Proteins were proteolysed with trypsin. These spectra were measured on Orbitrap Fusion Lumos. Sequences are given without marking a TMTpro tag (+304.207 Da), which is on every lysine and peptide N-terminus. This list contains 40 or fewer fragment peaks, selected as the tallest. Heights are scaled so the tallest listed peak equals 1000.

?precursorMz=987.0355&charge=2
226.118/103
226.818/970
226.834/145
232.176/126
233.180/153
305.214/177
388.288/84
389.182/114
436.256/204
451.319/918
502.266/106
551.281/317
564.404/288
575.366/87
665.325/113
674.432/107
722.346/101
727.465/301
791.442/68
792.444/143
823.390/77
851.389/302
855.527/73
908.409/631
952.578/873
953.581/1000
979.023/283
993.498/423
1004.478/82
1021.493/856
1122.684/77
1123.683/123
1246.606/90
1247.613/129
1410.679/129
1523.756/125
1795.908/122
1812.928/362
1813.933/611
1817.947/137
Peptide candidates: {"MDNGEGLPQYIK": "confident"}
Calculated mass: 1972.0585 Da
Mass error: -1.0 ppm
Bonds covered: 11 of 11
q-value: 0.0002
Identified fragments: int PQ = 226.118 | whole tag = 305.214 | int PQY = 389.182 | b1 = 436.256 | y1 = 451.319 | int LPQY = 502.266 | b2 = 551.281 | y2 = 564.404 | b3 = 665.325 | b4 = 722.346 | y3 = 727.465 | a5 = 823.390 | b5 = 851.389 | y4 = 855.527 | b6 = 908.409 | y5 = 952.578 | y5 isotope = 953.581 | a7 = 993.498 | b7 = 1021.493 | y7 = 1122.684 | b9 = 1246.606 | b9 isotope = 1247.613